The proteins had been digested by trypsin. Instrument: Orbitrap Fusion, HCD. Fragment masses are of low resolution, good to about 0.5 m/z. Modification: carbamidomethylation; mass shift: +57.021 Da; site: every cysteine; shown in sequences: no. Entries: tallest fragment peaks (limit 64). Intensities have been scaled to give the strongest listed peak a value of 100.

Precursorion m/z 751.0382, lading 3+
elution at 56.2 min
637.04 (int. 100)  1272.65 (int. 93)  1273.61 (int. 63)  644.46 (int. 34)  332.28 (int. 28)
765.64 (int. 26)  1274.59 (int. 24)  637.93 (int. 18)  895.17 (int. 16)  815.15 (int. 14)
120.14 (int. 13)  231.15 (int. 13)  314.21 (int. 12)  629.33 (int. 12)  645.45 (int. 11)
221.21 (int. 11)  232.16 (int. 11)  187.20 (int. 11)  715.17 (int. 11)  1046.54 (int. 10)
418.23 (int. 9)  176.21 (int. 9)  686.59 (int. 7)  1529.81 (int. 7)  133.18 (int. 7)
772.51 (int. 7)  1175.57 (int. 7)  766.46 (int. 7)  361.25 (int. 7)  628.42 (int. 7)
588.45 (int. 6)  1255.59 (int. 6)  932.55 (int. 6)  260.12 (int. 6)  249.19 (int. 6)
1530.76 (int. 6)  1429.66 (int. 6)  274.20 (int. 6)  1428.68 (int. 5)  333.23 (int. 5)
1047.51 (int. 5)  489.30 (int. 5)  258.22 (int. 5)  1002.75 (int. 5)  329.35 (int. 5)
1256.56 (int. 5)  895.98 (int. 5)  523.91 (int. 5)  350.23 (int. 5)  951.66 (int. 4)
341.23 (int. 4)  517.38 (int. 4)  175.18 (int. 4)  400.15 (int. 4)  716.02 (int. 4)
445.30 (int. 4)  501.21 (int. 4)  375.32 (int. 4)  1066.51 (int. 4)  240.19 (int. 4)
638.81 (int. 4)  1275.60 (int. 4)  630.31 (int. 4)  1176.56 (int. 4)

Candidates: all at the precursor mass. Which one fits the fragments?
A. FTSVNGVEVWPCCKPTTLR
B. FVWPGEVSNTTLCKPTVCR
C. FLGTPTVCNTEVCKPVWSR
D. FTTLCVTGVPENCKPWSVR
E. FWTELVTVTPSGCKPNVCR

Answer: D
Counting the matched b and y ions gives 3 for A, 5 for B, 6 for C, 22 for D and 5 for E.

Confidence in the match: 99%
Fragment assignments:
| m/z | ion |
|---|---|
| 120.14 | imm(F) |
| 175.18 | y1 |
| 221.21 | a2 |
| 231.15 | b2-H2O |
| 249.19 | b2 |
| 332.28 | b3-H2O |
| 350.23 | b3 |
| 361.25 | y3 |
| 445.30 | b4-H2O |
| 523.91 | y8²⁺ |
| 588.45 | y9²⁺ |
| 637.04 | y10²⁺ |
| 644.46 | y5 |
| 645.45 | y5 iso1 |
| 686.59 | y11²⁺ |
| 715.17 | y12²⁺ |
| 765.64 | y13²⁺ |
| 772.51 | y6 |
| 815.15 | y14²⁺ |
| 895.17 | y15²⁺ |
| 932.55 | y7 |
| 951.66 | y16²⁺ |
| 1046.54 | y8 |
| 1047.51 | y8 iso1 |
| 1175.57 | y9 |
| 1176.56 | y9 iso1 |
| 1255.59 | y10-NH3 |
| 1256.56 | y10-NH3 iso1 |
| 1272.65 | y10 |
| 1273.61 | y10 iso1 |
| 1428.68 | y12 |
| 1429.66 | y12 iso1 |
| 1529.81 | y13 |
| 1530.76 | y13 iso1 |